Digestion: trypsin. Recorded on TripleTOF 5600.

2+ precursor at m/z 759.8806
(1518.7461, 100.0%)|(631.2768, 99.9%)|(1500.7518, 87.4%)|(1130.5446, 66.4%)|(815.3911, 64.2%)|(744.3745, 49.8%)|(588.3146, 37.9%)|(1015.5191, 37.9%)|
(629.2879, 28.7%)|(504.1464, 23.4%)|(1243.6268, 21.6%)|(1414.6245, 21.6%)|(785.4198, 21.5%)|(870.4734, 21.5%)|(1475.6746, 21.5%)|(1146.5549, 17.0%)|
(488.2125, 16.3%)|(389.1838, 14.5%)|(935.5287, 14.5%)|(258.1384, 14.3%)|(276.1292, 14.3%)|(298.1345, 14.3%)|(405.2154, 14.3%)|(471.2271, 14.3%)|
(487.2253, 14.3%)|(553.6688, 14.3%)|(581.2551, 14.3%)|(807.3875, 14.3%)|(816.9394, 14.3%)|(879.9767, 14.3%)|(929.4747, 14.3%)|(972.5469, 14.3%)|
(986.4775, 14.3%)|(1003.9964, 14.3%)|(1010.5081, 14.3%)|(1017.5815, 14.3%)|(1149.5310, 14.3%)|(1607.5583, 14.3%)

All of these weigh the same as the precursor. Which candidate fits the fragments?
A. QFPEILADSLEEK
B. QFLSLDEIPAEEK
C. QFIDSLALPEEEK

Answer: C
The counts of b and y ions that match are 4 for A, 4 for B and 7 for C.

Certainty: secure, 99%
Matched peaks:
y2-H2O 258.1384
b2 276.1292
b4-NH3 487.2253
y5 631.2768
y6 744.3745
y7 815.3911
b8-H2O 870.4734
y9 1015.5191
y10 1130.5446
b11 1243.6268
precursor 1518.7461